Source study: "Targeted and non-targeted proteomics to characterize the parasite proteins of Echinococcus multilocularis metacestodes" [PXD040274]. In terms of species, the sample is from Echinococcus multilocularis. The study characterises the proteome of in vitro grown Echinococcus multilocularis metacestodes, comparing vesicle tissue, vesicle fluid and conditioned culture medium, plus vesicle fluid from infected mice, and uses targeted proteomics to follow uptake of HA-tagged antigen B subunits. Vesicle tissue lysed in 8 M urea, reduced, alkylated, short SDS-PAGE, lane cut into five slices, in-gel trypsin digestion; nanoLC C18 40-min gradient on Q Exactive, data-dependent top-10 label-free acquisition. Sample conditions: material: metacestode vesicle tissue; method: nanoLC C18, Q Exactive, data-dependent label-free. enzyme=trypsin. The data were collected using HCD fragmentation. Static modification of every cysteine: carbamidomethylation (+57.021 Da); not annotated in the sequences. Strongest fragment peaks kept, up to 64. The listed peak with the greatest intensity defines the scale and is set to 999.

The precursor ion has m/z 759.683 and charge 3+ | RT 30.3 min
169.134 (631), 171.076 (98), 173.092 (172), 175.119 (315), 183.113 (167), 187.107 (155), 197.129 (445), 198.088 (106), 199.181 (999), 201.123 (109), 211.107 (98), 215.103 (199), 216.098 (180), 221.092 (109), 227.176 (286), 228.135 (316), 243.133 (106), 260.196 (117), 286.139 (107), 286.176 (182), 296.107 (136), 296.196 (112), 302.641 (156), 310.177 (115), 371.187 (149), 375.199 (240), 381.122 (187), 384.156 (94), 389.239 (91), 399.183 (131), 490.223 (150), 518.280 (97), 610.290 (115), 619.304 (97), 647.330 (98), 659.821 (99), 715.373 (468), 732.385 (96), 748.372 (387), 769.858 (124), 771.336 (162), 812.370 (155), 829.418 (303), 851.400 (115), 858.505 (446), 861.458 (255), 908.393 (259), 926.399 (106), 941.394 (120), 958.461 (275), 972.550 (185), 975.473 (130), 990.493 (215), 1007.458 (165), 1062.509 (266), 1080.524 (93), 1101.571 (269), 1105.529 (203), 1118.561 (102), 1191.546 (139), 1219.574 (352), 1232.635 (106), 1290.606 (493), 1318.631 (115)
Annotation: y1 +R = 175.119, y3 +AE = 375.199, y4 +D = 490.223, y6 +PK = 715.373, y7 +N = 829.418, y8 +E = 958.461, y9 +F = 1105.529, y10 +N = 1219.574, y10++ = 610.290, y11 +V = 1318.631, y11++ = 659.821, y13++ +GY = 769.858, y14++ +Y = 851.400, b2 +QS = 216.098, b2-H2O = 198.088, b4-NH3 = 399.183, internal-CYG = 381.122, internal-YGY = 384.156
Peptide: QSSLCYGYVNFENPKDAER
ID confidence: almost certain
Alternative assignments: -
Modified residues: only the fixed ones
Backbone bonds with an ion: 12 of 18
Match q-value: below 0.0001
Source protein: Polyadenylate-binding protein (EmuJ_000689000, A0A068YAR2)
Residues: 52-70
Protein's organism: Echinococcus multilocularis
Neutral mass: 2276.027 Da
Stretches of unproven order: Q1-S2, S3-C5, G7-Y8, P14-K15, A17-E18
Further peaks fit a co-eluting peptide: DVLESGADLSVEER [z=2] - b2 = 215.103, y5 = 619.304, y6 = 732.385, y9 = 975.473, y10 = 1062.509, y11 = 1191.546